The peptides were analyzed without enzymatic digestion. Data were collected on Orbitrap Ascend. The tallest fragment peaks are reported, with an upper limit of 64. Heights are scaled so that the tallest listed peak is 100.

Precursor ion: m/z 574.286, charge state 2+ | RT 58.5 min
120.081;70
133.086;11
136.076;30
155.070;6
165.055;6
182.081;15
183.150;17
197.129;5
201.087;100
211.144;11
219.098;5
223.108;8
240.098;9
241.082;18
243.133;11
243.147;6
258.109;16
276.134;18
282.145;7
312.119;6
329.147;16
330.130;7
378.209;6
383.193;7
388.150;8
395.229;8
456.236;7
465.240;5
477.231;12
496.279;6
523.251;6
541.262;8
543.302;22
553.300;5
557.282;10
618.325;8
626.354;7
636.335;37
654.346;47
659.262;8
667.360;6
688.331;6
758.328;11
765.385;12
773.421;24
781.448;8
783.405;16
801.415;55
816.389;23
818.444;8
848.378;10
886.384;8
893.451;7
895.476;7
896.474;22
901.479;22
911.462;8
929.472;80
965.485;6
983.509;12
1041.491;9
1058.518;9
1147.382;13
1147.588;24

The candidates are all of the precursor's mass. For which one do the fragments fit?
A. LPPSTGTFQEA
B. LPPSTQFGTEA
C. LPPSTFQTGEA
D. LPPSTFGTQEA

The answer is A.

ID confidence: 95%
Identified fragments: 120.081 [F immonium], 183.150 [a2], 201.087 [y2-H2O], 211.144 [b2], 219.098 [y2], 240.098 [int. QE-H2O], 258.109 [int. QE], 276.134 [int. FQ], 282.145 [int. PPS], 329.147 [y3-H2O], 330.130 [y3-NH3], 383.193 [int. PPST], 395.229 [b4], 496.279 [b5], 541.262 [int. PPSTGT], 553.300 [b6], 626.354 [a7], 636.335 [b7-H2O], 654.346 [b7], 773.421 [a8], 783.405 [b8-H2O], 801.415 [b8], 901.479 [a9], 911.462 [b9-H2O], 929.472 [b9], 1041.491 [b10-NH3], 1058.518 [b10]